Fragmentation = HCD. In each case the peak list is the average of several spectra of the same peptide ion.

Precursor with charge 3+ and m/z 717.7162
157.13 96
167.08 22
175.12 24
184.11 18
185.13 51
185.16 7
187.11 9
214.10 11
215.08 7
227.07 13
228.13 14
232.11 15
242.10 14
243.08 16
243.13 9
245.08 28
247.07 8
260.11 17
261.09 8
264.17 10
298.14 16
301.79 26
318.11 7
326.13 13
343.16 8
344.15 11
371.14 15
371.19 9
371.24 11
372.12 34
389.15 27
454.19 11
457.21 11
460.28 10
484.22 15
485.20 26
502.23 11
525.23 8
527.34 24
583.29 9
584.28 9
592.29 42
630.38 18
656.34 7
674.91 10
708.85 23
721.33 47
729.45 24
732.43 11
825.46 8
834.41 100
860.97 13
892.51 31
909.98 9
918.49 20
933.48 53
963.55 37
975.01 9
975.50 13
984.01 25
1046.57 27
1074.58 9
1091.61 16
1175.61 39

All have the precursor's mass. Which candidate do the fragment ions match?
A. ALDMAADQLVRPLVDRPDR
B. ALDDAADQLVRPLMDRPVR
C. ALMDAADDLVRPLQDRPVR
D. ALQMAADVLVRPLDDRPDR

ALMDAADDLVRPLQDRPVR (C). In terms of matched b and y ions, the counts are 7 for A, 6 for B, 12 for C and 3 for D.

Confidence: 99%
What each peak is: {"175.12": "y1", "371.24": "y3", "527.34": "y4", "264.17": "y4++", "674.91": "y11++", "732.43": "y12++", "825.46": "y14++", "860.97": "y15++", "918.49": "y16++", "984.01": "y17++", "656.34": "y17+++", "185.13": "b2", "502.23": "b5", "909.98": "y16-NH3++", "975.01": "y17-H2O++", "975.50": "y17-NH3++", "484.22": "b5-H2O", "157.13": "a2", "318.11": "internal MDA", "344.15": "internal DDL", "389.15": "internal MDAA"}